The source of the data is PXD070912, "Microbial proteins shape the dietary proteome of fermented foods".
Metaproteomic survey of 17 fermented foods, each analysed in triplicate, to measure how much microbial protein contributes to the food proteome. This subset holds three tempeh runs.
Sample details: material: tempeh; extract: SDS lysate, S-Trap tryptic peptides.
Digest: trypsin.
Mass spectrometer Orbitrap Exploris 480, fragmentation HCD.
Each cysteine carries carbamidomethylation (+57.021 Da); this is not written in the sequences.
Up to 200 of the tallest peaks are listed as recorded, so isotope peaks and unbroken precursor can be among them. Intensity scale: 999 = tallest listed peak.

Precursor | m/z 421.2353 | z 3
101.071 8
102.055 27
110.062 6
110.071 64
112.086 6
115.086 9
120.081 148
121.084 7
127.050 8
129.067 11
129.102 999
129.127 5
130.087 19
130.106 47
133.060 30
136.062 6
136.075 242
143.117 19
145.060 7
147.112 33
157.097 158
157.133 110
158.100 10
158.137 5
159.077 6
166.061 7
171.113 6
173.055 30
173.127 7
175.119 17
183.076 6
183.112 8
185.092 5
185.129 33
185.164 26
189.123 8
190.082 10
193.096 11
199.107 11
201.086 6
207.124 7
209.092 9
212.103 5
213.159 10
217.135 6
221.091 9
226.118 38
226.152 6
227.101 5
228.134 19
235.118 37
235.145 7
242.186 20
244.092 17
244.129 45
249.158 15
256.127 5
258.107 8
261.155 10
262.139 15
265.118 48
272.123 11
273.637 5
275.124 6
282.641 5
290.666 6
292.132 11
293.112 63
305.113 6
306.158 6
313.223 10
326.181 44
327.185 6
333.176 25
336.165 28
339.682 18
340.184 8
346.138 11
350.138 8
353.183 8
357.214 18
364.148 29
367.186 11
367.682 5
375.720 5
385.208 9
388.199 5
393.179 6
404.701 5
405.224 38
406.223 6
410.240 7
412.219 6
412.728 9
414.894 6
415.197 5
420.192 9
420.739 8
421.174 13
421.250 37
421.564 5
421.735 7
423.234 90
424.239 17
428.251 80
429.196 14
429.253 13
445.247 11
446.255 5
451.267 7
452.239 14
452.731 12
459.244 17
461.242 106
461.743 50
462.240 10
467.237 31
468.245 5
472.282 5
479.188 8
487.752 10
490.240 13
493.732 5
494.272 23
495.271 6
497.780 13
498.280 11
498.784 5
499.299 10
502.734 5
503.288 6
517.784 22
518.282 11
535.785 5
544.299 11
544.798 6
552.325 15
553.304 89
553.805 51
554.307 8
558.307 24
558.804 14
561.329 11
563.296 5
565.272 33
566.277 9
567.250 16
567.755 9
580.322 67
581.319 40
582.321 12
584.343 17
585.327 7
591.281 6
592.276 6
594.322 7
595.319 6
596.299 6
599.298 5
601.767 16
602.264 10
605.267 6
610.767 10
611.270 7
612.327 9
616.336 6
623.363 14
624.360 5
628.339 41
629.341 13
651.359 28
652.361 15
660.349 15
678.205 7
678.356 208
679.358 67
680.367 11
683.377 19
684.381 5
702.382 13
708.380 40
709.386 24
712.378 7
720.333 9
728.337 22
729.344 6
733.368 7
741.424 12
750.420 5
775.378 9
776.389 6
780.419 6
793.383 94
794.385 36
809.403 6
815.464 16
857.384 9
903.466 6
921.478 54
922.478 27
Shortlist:
* GVAIKDPSAPHGL (0.99)
Modified residues: none; Calculated mass: 1260.6826 Da; Cleavages seen: 9 of 12; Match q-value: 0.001; Precursor neutral mass: 1260.684 Da; Termini: one end was not made by the enzyme; Order not fixed by the main ion series: G1-V2, P7-S8, G12-L13
Annotated peaks: 110.071 [H immonium], 129.102 [a2+], 130.106 [a2+ isotope], 157.097 [b2+], 157.133 [internal-AI-CO], 158.100 [b2+ isotope], 158.137 [internal-AI-CO isotope], 159.077 [internal-SA], 171.113 [y2-H2O+], 185.092 [internal-PS], 185.129 [internal-AI], 189.123 [y2+], 207.124 [internal-PH-CO], 226.152 [b5-H2O++], 228.134 [b3+], 235.118 [internal-PH], 242.186 [internal-IK], 244.129 [internal-KD], 256.127 [internal-PSA], 306.158 [internal-APH], 313.223 [internal-AIK], 326.181 [y3+], 327.185 [y3+ isotope], 339.682 [y7++], 340.184 [y7++ isotope], 353.183 [internal-PSAP], 357.214 [internal-IKD], 405.224 [y4-H2O+], 423.234 [y4+], 424.239 [y4+ isotope], 428.251 [internal-AIKD], 429.253 [internal-AIKD isotope], 452.239 [y9-H2O++], 452.731 [y9-NH3++], 461.242 [y9++], 461.743 [y9++ isotope], 462.240 [y9++ 2nd isotope], 490.240 [internal-PSAPH], 494.272 [y5+], 495.271 [y5+ isotope], 517.784 [y10++], 518.282 [y10++ isotope], 544.299 [y11-H2O++], 544.798 [y11-H2O++ isotope], 553.304 [y11++], 553.805 [y11++ isotope], 554.307 [y11++ 2nd isotope], 563.296 [y6-H2O+], 584.343 [b6+], 594.322 [y12-NH3++], 660.349 [y7-H2O+], 678.356 [y7+], 679.358 [y7+ isotope], 680.367 [y7+ 2nd isotope], 750.420 [b8-H2O+], 775.378 [y8-H2O+], 793.383 [y8+], 794.385 [y8+ isotope], 903.466 [y9-H2O+], 921.478 [y9+], 922.478 [y9+ isotope]